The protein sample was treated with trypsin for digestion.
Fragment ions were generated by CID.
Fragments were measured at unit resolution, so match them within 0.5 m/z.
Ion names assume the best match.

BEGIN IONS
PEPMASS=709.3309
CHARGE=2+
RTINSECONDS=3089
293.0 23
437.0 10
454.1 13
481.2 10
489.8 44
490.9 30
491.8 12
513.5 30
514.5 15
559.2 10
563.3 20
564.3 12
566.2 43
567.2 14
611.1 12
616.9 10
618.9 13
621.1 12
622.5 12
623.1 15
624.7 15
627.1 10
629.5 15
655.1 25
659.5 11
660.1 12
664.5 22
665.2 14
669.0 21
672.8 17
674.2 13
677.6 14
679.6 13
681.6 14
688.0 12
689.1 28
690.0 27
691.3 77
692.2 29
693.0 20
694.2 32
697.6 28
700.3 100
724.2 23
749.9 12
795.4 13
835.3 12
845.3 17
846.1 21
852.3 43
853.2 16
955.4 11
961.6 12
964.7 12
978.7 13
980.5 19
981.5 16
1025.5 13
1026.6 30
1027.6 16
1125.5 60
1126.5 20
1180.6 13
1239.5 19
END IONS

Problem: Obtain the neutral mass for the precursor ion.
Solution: A neutral mass of 1416.647 Da follows from (m/z − 1.00728) × 2.

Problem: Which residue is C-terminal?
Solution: C = cysteine.

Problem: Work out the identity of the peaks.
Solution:
* 293.0 = y2
* 623.1 = y5
* 724.2 = y6
* 852.3 = y7
* 566.2 = b6
* 694.2 = b7
* 795.4 = b8
* 955.4 = b9
* 1125.5 = b11
* 1239.5 = b12
* 700.3 = precursor-H2O++
* 567.2 = b6 iso1
* 853.2 = y7 iso1
* 1126.5 = b11 iso1

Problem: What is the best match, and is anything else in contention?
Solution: LAGPNIQTC[Carbamidomethyl]GINC[Carbamidomethyl] [0.99]

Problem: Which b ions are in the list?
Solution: b6, b7, b8, b9, b11 and b12.

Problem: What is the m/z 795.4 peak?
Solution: What appears at m/z 795.4 is b8, namely the first 8 residues (LAGPNIQT), charge 1+.

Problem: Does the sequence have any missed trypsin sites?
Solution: Count: 0.

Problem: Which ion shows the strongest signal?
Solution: m/z 700.3 is due to precursor-H2O++, that is, the whole peptide after loss of water.